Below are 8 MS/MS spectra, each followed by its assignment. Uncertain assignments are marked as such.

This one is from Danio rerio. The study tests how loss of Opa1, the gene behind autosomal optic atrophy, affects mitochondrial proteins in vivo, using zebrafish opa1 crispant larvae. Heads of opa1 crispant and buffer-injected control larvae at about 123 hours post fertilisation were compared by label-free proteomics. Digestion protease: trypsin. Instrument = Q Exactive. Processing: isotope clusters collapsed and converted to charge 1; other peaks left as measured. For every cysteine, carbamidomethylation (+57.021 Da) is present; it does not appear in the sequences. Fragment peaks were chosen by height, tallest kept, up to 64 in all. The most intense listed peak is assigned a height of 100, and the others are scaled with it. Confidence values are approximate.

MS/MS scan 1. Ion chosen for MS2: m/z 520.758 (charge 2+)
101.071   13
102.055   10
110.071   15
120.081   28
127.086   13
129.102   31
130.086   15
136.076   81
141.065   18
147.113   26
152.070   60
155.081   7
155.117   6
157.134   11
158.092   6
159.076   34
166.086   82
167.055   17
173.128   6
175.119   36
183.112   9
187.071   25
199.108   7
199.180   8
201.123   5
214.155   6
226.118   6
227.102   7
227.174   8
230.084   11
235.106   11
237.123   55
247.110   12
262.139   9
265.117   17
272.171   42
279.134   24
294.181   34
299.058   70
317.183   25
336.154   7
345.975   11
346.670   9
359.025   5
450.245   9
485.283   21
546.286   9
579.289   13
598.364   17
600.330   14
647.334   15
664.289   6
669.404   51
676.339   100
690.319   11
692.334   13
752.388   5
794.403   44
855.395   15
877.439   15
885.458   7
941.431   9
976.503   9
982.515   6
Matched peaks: 147.113 (y1); 262.139 (y2); 546.286 (y5); 647.334 (y6); 794.403 (y7); 941.431 (y8); 247.110 (b2); 129.102 (y1-18); 130.086 (y1-17); 877.439 (y8-64); 183.112 (b2-64); 120.081 (Imm-F)
Top hit: VM[+15.9949]FTGNLDK
Confidence: fairly confident, 90%
Explained intensity: 17%
Cleavages seen: 6 of 8
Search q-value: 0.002

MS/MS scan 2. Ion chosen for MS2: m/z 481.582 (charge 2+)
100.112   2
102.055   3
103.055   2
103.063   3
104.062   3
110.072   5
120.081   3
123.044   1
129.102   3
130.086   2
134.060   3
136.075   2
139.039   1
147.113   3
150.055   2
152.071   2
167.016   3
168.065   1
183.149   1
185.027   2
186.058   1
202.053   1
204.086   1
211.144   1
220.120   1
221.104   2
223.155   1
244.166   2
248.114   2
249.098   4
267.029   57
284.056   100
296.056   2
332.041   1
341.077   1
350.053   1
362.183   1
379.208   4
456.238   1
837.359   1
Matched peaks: none made
Top hit: unassigned

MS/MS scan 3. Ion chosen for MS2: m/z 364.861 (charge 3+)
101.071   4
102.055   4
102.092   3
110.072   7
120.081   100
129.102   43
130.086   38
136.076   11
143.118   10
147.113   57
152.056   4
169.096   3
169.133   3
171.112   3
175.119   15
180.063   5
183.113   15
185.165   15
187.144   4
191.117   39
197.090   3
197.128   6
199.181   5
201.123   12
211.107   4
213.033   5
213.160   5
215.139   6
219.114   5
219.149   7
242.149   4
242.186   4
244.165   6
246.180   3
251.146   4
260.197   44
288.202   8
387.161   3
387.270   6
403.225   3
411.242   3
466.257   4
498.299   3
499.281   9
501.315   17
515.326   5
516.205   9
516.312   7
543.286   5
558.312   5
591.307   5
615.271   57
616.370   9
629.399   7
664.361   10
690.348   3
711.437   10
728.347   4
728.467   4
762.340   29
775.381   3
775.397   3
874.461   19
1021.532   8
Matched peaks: 147.113 (y1); 260.197 (y2); 775.397 (y6); 874.461 (y7); 1021.532 (y8); 219.114 (b2); 129.102 (y1-18); 130.086 (y1-17); 242.186 (y2-18); 191.117 (a2); 387.161 (internal RDD); 516.205 (internal ERDD); 102.055 (Imm-E); 120.081 (Imm-F)
Top hit: AFVERDDIK
Confidence: fairly confident, 85%
Not ruled out: none of these (doubtful, 15%)
Explained intensity: 49%
Cleavages seen: 5 of 8
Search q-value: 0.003

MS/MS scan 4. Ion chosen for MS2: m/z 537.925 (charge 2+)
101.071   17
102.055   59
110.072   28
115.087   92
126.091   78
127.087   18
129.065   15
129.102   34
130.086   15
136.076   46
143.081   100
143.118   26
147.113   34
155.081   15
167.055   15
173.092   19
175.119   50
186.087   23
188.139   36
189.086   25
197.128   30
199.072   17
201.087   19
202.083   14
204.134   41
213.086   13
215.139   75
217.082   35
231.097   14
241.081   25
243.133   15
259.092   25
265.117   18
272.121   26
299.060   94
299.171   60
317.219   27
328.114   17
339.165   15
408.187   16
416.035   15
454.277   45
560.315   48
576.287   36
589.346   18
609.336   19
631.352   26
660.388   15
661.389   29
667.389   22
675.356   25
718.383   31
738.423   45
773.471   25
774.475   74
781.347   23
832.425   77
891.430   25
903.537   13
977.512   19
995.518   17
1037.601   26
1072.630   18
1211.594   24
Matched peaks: none made
Top hit: no confident match

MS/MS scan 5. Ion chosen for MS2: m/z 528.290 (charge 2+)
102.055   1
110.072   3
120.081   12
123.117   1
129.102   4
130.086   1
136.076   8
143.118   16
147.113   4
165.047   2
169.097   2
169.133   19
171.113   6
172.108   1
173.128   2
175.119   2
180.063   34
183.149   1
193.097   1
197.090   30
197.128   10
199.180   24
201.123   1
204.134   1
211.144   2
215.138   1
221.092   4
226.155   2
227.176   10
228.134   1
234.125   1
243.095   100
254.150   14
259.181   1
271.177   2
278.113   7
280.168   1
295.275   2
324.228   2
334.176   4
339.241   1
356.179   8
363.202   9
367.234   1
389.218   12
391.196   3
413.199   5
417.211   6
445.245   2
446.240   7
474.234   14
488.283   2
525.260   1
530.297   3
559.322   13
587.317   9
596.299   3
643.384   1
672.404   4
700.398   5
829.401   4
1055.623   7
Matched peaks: none made
Top hit: none found

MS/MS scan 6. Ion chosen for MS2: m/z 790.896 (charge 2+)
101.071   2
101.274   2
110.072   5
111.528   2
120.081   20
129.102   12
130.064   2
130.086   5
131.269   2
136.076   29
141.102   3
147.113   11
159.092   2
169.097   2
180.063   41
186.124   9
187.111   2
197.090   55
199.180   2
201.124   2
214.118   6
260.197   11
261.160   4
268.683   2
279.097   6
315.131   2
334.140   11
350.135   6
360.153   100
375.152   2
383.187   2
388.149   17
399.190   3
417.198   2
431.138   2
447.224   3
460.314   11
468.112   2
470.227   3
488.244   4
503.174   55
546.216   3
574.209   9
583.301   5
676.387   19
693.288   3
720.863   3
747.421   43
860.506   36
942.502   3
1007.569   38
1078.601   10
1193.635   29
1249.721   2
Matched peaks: none made
Top hit: no reliable match

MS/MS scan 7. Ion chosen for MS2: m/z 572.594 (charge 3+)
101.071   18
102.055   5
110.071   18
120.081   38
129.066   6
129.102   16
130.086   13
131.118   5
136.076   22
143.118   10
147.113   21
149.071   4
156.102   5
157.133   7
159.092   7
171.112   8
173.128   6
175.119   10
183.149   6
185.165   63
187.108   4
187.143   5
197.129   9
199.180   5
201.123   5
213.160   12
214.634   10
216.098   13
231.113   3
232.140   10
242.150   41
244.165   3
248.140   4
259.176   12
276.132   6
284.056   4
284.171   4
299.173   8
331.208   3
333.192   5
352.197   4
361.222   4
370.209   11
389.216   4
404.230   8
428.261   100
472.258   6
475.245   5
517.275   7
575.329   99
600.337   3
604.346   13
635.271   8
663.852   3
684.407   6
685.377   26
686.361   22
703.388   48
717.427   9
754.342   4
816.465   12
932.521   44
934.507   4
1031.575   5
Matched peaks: none made
Top hit: not identified

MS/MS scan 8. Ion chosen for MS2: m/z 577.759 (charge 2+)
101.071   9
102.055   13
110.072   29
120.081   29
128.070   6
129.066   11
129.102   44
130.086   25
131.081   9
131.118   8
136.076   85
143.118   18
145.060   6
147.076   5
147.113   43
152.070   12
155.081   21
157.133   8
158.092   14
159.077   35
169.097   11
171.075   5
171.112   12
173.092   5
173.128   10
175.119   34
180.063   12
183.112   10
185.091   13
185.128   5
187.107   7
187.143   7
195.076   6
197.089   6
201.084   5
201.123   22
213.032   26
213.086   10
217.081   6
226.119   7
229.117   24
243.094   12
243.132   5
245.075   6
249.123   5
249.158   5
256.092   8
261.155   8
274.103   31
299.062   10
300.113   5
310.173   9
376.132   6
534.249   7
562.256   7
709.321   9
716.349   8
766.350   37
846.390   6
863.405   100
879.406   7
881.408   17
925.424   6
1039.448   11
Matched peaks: none made
Top hit: none found